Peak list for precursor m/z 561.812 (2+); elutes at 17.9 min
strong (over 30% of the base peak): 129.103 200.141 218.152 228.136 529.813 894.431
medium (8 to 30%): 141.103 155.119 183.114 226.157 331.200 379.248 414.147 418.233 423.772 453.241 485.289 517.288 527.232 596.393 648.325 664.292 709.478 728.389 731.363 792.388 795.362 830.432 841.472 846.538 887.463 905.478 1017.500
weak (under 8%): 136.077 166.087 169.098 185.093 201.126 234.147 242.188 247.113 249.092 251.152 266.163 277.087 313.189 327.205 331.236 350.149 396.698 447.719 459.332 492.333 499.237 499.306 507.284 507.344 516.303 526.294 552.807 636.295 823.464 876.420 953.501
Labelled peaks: [(218.152, "y2"), (331.236, "y3"), (459.332, "y4"), (596.393, "y5"), (709.478, "y6"), (846.538, "y7"), (423.772, "y7²⁺"), (277.087, "b2"), (414.147, "b3"), (527.232, "b4"), (664.292, "b5"), (792.388, "b6"), (396.698, "b6²⁺"), (905.478, "b7"), (453.241, "b7²⁺"), (517.288, "b8²⁺"), (200.141, "y2-H2O"), (201.126, "y2-NH3"), (350.149, "b3-CH4SO"), (728.389, "b6-CH4SO"), (841.472, "b7-CH4SO"), (887.463, "b7-H2O"), (249.092, "a2"), (499.237, "a4"), (636.295, "a5"), (529.813, "prec-CH4SO²⁺"), (552.807, "prec-H2O²⁺"), (379.248, "IHK internal"), (492.333, "IHKL internal"), (507.344, "HKLK internal")]
Match: M[+15.9949]EHIHKLKA
Confidence: 99%
PTMs: oxidation on M1
Molecular formula: C49H83N15O13S
Intensity explained: 50%
Cleavages seen: 7 of 8
Protein match: Large ribosomal subunit protein eL19 (RPL19, P84098)
Residues: 139-147
Measured neutral mass: 1121.609 Da
Order taken from the database: M1-E2

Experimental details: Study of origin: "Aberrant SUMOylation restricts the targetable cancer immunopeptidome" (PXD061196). The origin of the sample is Homo sapiens. Cells lysed in 1% CHAPS; HLA-A/B/C complexes immunopurified with W6/32 antibody, peptides eluted with 1% TFA, C18 desalted; nano-LC-MS/MS data-dependent acquisition on Orbitrap, unspecific Byonic search with netMHCpan binding assignment. Recorded for this sample: strain: Karpas-1106P; material: cells (cell line); health: primary mediastinal large B-cell lymphoma; extract: HLA class-I bound peptides (W6/32 immunopurification). Digestion enzyme: none used. Spectra from Q Exactive, fragmentation method HCD.